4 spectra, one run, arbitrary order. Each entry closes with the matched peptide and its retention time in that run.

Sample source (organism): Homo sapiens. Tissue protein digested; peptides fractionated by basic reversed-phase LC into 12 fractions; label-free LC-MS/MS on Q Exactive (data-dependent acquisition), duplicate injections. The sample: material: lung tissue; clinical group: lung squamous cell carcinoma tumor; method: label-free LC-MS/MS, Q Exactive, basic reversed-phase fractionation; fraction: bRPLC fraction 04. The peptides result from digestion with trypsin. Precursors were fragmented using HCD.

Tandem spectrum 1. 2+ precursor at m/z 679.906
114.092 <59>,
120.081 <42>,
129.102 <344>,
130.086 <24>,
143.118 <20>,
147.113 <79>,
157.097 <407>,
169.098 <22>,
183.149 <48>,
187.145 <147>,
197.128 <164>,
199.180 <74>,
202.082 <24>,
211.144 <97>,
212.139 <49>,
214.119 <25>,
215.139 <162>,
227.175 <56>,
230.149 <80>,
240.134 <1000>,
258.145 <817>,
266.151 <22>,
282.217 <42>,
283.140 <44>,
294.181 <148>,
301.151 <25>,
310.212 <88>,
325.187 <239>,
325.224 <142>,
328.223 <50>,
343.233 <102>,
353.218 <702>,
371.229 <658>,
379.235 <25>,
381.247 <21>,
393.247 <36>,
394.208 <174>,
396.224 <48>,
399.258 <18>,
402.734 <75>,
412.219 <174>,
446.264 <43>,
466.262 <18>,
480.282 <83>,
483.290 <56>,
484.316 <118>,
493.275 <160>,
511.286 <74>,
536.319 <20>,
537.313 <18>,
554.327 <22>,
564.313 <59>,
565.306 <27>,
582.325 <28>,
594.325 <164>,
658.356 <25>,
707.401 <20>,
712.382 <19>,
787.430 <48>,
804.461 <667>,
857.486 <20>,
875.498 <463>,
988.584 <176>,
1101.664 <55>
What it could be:
1. [Carbamyl]-LTLLAPLNSVFK - 99%
Marked peaks:
- imm. F, 120.081
- a1+, 129.102
- y1-NH3+, 130.086
- y1+, 147.113
- b1+, 157.097
- int. AP, 169.098
- int. PL-CO, 183.149
- int. TL-CO, 187.145
- int. TL-H2O, 197.128
- int. LL-CO, 199.180
- int. NS, 202.082
- int. PL, 211.144
- int. TL, 215.139
- int. LL, 227.175
- a2+, 230.149
- b2-H2O+, 240.134
- b2+, 258.145
- int. NSV-H2O, 283.140
- y2+, 294.181
- int. NSV, 301.151
- int. TLL-H2O, 310.212
- int. PLN, 325.187
- int. TLL, 328.223
- a3+, 343.233
- b3-H2O+, 353.218
- b3+, 371.229
- y3+, 393.247
- int. APLN, 396.224
- int. TLLA, 399.258
- y7++, 402.734
- int. PLNS, 412.219
- y4+, 480.282
- b4+, 484.316
- int. PLNSV, 511.286
- y5+, 594.325
- int. PLNSVF, 658.356
- y7-NH3+, 787.430
- y7+, 804.461
- y8-H2O+, 857.486
- y8+, 875.498
- y9+, 988.584
- y10+, 1101.664
Retention time: 83.5 min

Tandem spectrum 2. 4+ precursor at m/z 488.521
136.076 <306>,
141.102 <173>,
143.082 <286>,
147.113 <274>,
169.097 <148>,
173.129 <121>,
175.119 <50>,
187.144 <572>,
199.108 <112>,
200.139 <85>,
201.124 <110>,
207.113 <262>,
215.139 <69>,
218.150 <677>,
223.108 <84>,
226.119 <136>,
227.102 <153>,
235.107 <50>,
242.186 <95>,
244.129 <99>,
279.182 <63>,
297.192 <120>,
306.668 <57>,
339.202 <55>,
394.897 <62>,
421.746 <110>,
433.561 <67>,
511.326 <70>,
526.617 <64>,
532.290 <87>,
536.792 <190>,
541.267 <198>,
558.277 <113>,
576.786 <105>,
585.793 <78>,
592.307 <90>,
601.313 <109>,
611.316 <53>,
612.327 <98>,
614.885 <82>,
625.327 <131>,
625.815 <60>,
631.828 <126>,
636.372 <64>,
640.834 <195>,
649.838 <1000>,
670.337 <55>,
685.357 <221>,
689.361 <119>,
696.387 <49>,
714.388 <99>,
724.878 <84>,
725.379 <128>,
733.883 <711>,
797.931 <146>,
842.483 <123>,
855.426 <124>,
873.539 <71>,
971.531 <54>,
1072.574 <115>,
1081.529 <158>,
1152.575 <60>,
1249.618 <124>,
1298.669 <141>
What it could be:
1. [Carbamyl]-VTIKPAPETEKRPQDAK - 99%
Marked peaks:
- int. PA-CO, 141.102
- b1+, 143.082
- y1+, 147.113
- int. PA, 169.097
- int. TI-CO, 187.144
- int. PE-CO, 199.108
- y2-H2O+, 200.139
- y2-NH3+, 201.124
- int. TI, 215.139
- y2+, 218.150
- b2-H2O+, 226.119
- int. PE, 227.102
- int. IK, 242.186
- b2+, 244.129
- int. KPA, 297.192
- b3-H2O+, 339.202
- y7++, 421.746
- y11+++, 433.561
- y14+++, 532.290
- y9++, 536.792
- y5-NH3+, 541.267
- y10-H2O++, 592.307
- y10++, 601.313
- b6-NH3+, 636.372
- y11-H2O++, 640.834
- y11++, 649.838
- y12++, 685.357
- y6+, 714.388
- y13-H2O++, 724.878
- y13-H2O++ isotope, 725.379
- y13++, 733.883
- y14++, 797.931
- y7+, 842.483
- y8+, 971.531
- y9+, 1072.574
- y11+, 1298.669
Retention time: 17.1 min

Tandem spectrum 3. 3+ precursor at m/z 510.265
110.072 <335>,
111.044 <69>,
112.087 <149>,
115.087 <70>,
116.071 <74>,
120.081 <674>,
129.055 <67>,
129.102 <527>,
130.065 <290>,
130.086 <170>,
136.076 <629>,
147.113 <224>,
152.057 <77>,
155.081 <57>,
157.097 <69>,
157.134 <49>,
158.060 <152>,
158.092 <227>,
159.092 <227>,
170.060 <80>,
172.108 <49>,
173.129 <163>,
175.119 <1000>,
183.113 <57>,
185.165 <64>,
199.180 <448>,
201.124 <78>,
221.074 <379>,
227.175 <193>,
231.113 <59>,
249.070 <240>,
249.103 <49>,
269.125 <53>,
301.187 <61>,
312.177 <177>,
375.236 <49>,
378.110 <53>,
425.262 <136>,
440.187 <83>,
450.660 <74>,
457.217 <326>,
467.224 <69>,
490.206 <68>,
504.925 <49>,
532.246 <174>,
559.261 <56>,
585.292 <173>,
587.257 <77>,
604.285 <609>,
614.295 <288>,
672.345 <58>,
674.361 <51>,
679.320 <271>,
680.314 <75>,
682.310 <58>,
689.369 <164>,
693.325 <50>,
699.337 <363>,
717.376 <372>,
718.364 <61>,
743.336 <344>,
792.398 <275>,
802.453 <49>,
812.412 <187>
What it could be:
1. [Carbamyl]-RQEFLLNC[Carbamidomethyl]LHR - 99%
Marked peaks:
- imm. H, 110.072
- imm. R-NH3, 112.087
- imm. F, 120.081
- y1-NH3+, 158.092
- y1+, 175.119
- int. LL-CO, 199.180
- int. LL, 227.175
- y2+, 312.177
- y3+, 425.262
- b3-NH3+, 440.187
- b3+, 457.217
- y4+, 585.292
- b4-NH3+, 587.257
- b4+, 604.285
- y5-NH3+, 682.310
- a5+, 689.369
- y5+, 699.337
- b5+, 717.376
- y6+, 812.412
Retention time: 31.1 min

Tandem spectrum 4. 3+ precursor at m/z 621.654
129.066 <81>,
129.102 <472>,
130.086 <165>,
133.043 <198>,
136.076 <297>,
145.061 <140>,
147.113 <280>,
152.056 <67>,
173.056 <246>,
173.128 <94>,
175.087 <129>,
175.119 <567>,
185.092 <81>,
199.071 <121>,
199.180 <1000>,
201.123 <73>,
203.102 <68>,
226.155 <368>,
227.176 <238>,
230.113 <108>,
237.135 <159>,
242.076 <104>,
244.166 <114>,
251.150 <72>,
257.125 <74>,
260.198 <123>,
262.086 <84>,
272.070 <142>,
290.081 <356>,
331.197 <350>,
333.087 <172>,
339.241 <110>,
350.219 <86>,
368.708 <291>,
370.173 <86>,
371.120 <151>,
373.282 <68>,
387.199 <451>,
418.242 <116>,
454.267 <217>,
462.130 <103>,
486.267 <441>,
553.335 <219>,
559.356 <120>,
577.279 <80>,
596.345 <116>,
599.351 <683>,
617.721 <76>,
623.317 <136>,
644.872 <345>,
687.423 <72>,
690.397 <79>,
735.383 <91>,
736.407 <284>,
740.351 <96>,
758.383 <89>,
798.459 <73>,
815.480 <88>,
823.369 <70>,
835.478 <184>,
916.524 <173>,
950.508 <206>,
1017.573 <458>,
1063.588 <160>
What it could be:
1. [Carbamyl]-EC[Carbamidomethyl]ELPKIDVHLVPDR - 99%
Marked peaks:
- imm. C(cam), 133.043
- a1+, 145.061
- b1+, 173.056
- y1+, 175.119
- b2+, 333.087
- int. LPK, 339.241
- int. VHL, 350.219
- y6++, 368.708
- y3-NH3+, 370.173
- y3+, 387.199
- y7++, 418.242
- int. PKID, 454.267
- b3+, 462.130
- y4+, 486.267
- int. PKIDV, 553.335
- y10++, 596.345
- y5+, 599.351
- y11++, 644.872
- int. PKIDVH, 690.397
- y6+, 736.407
- y7+, 835.478
- y8+, 950.508
- y9+, 1063.588
Retention time: 38.7 min